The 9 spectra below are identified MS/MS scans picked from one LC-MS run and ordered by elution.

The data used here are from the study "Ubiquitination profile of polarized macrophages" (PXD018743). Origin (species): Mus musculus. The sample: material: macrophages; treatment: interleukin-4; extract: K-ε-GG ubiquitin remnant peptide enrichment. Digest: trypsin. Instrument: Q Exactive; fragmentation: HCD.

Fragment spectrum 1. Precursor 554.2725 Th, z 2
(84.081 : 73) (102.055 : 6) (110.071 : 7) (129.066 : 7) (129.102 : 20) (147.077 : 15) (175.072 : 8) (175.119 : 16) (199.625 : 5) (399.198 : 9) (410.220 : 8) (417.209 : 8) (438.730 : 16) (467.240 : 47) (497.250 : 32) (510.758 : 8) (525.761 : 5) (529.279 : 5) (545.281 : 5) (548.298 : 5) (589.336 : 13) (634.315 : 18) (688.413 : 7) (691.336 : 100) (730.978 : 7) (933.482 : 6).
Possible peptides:
  SSK[GG]GGSSLDR | 0.99
Calculated monoisotopic mass: 1106.5316 Da
Bond coverage: 5 of 9
Protein match: Dual E2 ubiquitin-conjugating enzyme/E3 ubiquitin-protein ligase BIRC6 (Birc6, O88738)
Fragment assignments:
| m/z | ion |
|---|---|
| 175.119 | y1 |
| 634.315 | y6 |
| 691.336 | y7 |
| 933.482 | y8 |
| 467.240 | y8^2 |
| 510.758 | y9^2 |
| 175.072 | b2 |
| 417.209 | b3 |
| 399.198 | b3-H2O |
| 147.077 | a2 |

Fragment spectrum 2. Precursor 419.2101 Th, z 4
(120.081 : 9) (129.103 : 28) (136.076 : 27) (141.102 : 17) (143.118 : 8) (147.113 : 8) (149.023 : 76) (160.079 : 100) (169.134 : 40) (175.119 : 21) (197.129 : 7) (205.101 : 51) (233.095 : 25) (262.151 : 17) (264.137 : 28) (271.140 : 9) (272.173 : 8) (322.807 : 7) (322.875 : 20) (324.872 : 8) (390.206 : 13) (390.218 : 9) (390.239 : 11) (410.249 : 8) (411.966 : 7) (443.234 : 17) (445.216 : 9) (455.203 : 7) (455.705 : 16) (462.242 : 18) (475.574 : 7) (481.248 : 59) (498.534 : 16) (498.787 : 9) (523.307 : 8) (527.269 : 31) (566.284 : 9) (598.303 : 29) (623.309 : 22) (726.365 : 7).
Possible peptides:
  MTPVK[GG]NYQAHQSR | 0.99
Calculated monoisotopic mass: 1672.8104 Da
Bond coverage: 9 of 12
Protein match: WD repeat and FYVE domain-containing protein 2 (Wdfy2, Q8BUB4)
Fragment assignments:
| m/z | ion |
|---|---|
| 175.119 | y1 |
| 262.151 | y2 |
| 390.206 | y3 |
| 527.269 | y4 |
| 264.137 | y4^2 |
| 598.303 | y5 |
| 726.365 | y6 |
| 445.216 | y7^2 |
| 623.309 | y9^2 |
| 481.248 | y11^3 |
| 233.095 | b2 |
| 205.101 | a2 |
| 169.134 | internal PV-CO |
| 197.129 | internal PV |
| 136.076 | Y immonium |

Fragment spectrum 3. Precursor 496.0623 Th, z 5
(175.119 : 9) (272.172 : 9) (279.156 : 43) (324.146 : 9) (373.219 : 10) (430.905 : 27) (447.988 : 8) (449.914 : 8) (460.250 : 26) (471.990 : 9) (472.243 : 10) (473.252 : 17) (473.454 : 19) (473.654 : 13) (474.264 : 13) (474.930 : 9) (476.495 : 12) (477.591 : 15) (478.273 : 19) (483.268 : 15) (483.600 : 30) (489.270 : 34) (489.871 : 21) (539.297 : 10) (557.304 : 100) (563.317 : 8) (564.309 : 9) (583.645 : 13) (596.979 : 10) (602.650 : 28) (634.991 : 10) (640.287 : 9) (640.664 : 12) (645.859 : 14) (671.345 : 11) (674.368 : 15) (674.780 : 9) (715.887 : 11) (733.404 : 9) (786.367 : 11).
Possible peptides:
  RRPGRPGPLSTDGTK[GG]DNPSTPR | 0.90
Calculated monoisotopic mass: 2475.2691 Da
Bond coverage: 10 of 21
Protein match: Neutrophil cytosol factor 1 (Ncf1, Q09014)
Fragment assignments:
| m/z | ion |
|---|---|
| 175.119 | y1 |
| 272.172 | y2 |
| 373.219 | y3 |
| 460.250 | y4 |
| 557.304 | y5 |
| 279.156 | y5^2 |
| 671.345 | y6 |
| 786.367 | y7 |
| 645.859 | b12^2 |
| 430.905 | b12^3 |
| 674.368 | b13^2 |
| 449.914 | b13^3 |
| 483.600 | b14^3 |
| 564.309 | b15^3 |
| 602.650 | b16^3 |
| 640.664 | b17^3 |
| 539.297 | y5-H2O |
| 715.887 | b14-H2O^2 |

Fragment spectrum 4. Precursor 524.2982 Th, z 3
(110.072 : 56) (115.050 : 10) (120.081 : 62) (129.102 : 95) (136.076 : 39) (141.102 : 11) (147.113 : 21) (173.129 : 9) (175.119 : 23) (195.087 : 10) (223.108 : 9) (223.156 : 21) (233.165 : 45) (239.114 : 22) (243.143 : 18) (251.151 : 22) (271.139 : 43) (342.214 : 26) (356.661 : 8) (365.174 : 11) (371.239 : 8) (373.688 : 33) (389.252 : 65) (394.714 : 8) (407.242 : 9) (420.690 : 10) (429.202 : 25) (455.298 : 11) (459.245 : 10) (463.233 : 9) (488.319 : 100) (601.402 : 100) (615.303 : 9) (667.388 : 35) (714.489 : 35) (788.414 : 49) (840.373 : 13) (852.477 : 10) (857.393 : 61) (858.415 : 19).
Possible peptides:
  IKEEDNQLIVK[GG]K | 0.99
Calculated monoisotopic mass: 1569.8726 Da
Bond coverage: 7 of 11
Protein match: CD82 antigen (Cd82, P40237)
Fragment assignments:
| m/z | ion |
|---|---|
| 147.113 | y1 |
| 389.252 | y2 |
| 488.319 | y3 |
| 601.402 | y4 |
| 714.489 | y5 |
| 615.303 | b5 |
| 365.174 | b6^2 |
| 857.393 | b7 |
| 429.202 | b7^2 |
| 129.102 | y1-H2O |
| 371.239 | y2-H2O |
| 356.661 | b6-NH3^2 |
| 840.373 | b7-NH3 |
| 420.690 | b7-NH3^2 |
| 455.298 | internal IVK[GG] |

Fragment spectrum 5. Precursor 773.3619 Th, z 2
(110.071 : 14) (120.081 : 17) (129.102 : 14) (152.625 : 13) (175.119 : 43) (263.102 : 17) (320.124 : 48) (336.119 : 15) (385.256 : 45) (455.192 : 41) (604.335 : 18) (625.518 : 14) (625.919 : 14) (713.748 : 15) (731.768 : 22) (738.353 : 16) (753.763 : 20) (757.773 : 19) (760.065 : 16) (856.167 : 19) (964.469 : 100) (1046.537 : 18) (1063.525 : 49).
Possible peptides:
  FDGYVSDSATNK[GG]K | 0.90
Calculated monoisotopic mass: 1544.7107 Da
Bond coverage: 5 of 12
Protein match: Long-chain fatty acid transport protein 1 (Slc27a1, Q60714)
Fragment assignments:
| m/z | ion |
|---|---|
| 604.335 | y4 |
| 964.469 | y8 |
| 1063.525 | y9 |
| 263.102 | b2 |
| 320.124 | b3 |
| 129.102 | y1-H2O |
| 336.119 | internal DGY |
| 120.081 | F immonium |

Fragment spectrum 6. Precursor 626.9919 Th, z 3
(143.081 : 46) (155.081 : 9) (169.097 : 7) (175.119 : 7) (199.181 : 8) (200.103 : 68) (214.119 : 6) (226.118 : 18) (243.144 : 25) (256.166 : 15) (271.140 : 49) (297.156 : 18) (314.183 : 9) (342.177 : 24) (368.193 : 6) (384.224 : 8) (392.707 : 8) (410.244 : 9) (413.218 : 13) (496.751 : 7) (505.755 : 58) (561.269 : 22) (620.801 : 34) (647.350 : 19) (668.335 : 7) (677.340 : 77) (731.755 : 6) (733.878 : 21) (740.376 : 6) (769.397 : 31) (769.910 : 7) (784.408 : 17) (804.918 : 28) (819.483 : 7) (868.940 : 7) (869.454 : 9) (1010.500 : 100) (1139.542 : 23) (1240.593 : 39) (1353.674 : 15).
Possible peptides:
  AAGAAAIITEPEHTK[GG]ER | 0.99
Calculated monoisotopic mass: 1877.9595 Da
Bond coverage: 12 of 16
Protein match: Protein RCC2 (Rcc2, Q8BK67)
Fragment assignments:
| m/z | ion |
|---|---|
| 175.119 | y1 |
| 647.350 | y4 |
| 784.408 | y5 |
| 392.707 | y5^2 |
| 1010.500 | y7 |
| 505.755 | y7^2 |
| 1139.542 | y8 |
| 1240.593 | y9 |
| 620.801 | y9^2 |
| 1353.674 | y10 |
| 677.340 | y10^2 |
| 733.878 | y11^2 |
| 769.397 | y12^2 |
| 804.918 | y13^2 |
| 868.940 | y15^2 |
| 143.081 | b2 |
| 200.103 | b3 |
| 271.140 | b4 |
| 342.177 | b5 |
| 413.218 | b6 |
| 496.751 | y7-H2O^2 |
| 561.269 | y8-H2O^2 |
| 668.335 | y10-H2O^2 |
| 243.144 | a4 |
| 314.183 | a5 |
| 214.119 | internal AAA |
| 256.166 | internal AAI |

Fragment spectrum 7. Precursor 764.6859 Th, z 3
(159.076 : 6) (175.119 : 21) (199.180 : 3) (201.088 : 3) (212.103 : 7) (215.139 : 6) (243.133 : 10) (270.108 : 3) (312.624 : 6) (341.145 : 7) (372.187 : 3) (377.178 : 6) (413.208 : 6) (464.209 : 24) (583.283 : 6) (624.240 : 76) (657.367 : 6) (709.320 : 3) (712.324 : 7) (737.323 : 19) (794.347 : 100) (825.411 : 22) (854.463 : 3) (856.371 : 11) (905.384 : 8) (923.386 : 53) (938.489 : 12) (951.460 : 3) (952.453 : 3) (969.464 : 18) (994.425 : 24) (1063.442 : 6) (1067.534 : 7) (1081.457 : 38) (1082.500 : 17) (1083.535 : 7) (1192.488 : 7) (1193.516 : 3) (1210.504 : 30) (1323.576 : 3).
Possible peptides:
  GSPNEK[GG]ELIESAEGIC[Carbamidomethyl]SSDR | 0.99
Calculated monoisotopic mass: 2291.0336 Da
Bond coverage: 12 of 19
Protein match: E3 ubiquitin-protein ligase RNF213 (Rnf213, E9Q555)
Fragment assignments:
| m/z | ion |
|---|---|
| 175.119 | y1 |
| 377.178 | y3 |
| 464.209 | y4 |
| 624.240 | y5 |
| 312.624 | y5^2 |
| 737.323 | y6 |
| 794.347 | y7 |
| 923.386 | y8 |
| 994.425 | y9 |
| 1081.457 | y10 |
| 1210.504 | y11 |
| 1323.576 | y12 |
| 856.371 | b7 |
| 969.464 | b8 |
| 905.384 | y8-H2O |
| 1063.442 | y10-H2O |
| 1192.488 | y11-H2O |
| 709.320 | b6-H2O |
| 951.460 | b8-H2O |
| 159.076 | internal SA |
| 201.088 | internal AE |
| 212.103 | internal PN |
| 215.139 | internal EL-CO |
| 243.133 | internal EL |
| 341.145 | internal PNE |
| 372.187 | internal EK[GG] |
| 583.283 | internal PNEK[GG] |
| 712.324 | internal PNEK[GG]E |
| 825.411 | internal PNEK[GG]EL |

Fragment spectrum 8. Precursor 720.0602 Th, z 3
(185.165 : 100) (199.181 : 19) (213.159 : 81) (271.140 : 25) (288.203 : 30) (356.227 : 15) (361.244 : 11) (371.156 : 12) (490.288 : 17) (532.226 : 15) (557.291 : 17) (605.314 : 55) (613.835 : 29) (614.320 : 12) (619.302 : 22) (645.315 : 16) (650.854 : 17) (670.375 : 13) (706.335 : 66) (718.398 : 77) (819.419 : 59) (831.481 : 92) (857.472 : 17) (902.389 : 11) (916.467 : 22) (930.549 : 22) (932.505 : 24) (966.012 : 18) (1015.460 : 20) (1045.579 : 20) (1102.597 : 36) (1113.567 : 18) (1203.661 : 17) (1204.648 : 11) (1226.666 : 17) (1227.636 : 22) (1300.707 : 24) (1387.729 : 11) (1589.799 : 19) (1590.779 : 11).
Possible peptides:
  LK[GG]KELEEELLLSSEDLR | 0.85
  LKK[GG]ELEEELLLSSEDLR | 0.05
Calculated monoisotopic mass: 2157.1529 Da
Bond coverage: 7 of 16
Protein match: Breast cancer anti-estrogen resistance protein 3 homolog (Bcar3, Q9QZK2)
Fragment assignments (first sequence):
| m/z | ion |
|---|---|
| 288.203 | y2 |
| 619.302 | y5 |
| 706.335 | y6 |
| 819.419 | y7 |
| 932.505 | y8 |
| 1045.579 | y9 |
| 356.227 | b2 |
| 1113.567 | b8 |
| 557.291 | b8^2 |
| 1226.666 | b9 |
| 613.835 | b9^2 |
| 670.375 | b10^2 |
| 605.314 | b9-NH3^2 |
| 718.398 | b11-NH3^2 |

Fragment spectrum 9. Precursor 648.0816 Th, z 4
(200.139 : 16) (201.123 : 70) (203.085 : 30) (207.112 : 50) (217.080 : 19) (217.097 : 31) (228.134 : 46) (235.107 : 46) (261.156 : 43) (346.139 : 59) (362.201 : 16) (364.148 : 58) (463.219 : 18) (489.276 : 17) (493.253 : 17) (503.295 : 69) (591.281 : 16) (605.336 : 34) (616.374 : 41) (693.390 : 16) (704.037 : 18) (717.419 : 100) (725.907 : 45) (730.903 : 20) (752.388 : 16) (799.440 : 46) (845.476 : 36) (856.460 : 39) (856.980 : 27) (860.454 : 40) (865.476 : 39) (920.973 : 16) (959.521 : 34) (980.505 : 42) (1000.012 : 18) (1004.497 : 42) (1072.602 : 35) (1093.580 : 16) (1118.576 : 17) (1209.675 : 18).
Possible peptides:
  FSEVQGTENFIQHNLQTLK[GG]NK | 0.99
Calculated monoisotopic mass: 2588.2983 Da
Bond coverage: 15 of 20
Protein match: Lysophosphatidic acid receptor 6 (Lpar6, Q8BMC0)
Fragment assignments:
| m/z | ion |
|---|---|
| 261.156 | y2 |
| 503.295 | y3 |
| 616.374 | y4 |
| 717.419 | y5 |
| 845.476 | y6 |
| 1072.602 | y8 |
| 1209.675 | y9 |
| 605.336 | y9^2 |
| 725.907 | y11^2 |
| 799.440 | y12^2 |
| 856.460 | y13^2 |
| 920.973 | y14^2 |
| 1000.012 | y16^2 |
| 235.107 | b2 |
| 364.148 | b3 |
| 463.219 | b4 |
| 591.281 | b5 |
| 217.097 | b2-H2O |
| 346.139 | b3-H2O |
| 207.112 | a2 |
| 200.139 | internal VQ-CO |
| 217.080 | internal SE |
| 228.134 | internal VQ |
| 493.253 | internal IQHN |